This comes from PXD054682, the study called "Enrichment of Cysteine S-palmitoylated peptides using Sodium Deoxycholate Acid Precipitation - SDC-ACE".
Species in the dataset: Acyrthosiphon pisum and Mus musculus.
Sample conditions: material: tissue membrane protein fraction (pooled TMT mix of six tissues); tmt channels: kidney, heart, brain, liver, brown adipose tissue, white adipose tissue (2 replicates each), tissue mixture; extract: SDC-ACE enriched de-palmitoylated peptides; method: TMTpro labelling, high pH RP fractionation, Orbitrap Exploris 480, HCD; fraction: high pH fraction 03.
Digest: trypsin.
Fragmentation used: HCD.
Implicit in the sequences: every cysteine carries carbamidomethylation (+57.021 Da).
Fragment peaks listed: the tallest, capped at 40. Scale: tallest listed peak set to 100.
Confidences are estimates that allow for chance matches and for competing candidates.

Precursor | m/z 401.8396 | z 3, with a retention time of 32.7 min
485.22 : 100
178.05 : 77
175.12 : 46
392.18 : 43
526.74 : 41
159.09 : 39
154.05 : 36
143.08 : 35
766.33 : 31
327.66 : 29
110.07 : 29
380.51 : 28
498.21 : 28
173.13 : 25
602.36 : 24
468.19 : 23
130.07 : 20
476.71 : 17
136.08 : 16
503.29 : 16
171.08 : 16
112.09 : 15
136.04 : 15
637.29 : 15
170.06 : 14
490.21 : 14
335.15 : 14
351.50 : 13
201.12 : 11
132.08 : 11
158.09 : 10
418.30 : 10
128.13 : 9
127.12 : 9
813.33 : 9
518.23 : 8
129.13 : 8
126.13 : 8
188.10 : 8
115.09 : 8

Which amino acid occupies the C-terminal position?
The residue is arginine (R).

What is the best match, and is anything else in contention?
* SM(ox)WERYCR (prob. 99%)

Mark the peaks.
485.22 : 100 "y6 2+"
178.05 : 77 "?"
175.12 : 46 "y1"
392.18 : 43 "y5 2+"
526.74 : 41 "?"
159.09 : 39 "imm W"
154.05 : 36 "?"
143.08 : 35 "?"
766.33 : 31 "y5-NH3"
327.66 : 29 "y4 2+"
110.07 : 29 "?"
380.51 : 28 "precursor-CH4SO 3+"
498.21 : 28 "y3"
173.13 : 25 "?"
602.36 : 24 "?"
468.19 : 23 "?"
130.07 : 20 "?"
476.71 : 17 "y6-NH3 2+"
136.08 : 16 "imm Y"
503.29 : 16 "?"
171.08 : 16 "b2-CH4SO"
112.09 : 15 "imm R-NH3"
136.04 : 15 "?"
637.29 : 15 "y4-NH3"
170.06 : 14 "?"
490.21 : 14 "?"
335.15 : 14 "y2"
351.50 : 13 "?"
201.12 : 11 "?"
132.08 : 11 "?"
158.09 : 10 "y1-NH3"
418.30 : 10 "?"
128.13 : 9 "?"
127.12 : 9 "?"
813.33 : 9 "?"
518.23 : 8 "?"
129.13 : 8 "?"
126.13 : 8 "?"
188.10 : 8 "?"
115.09 : 8 "?"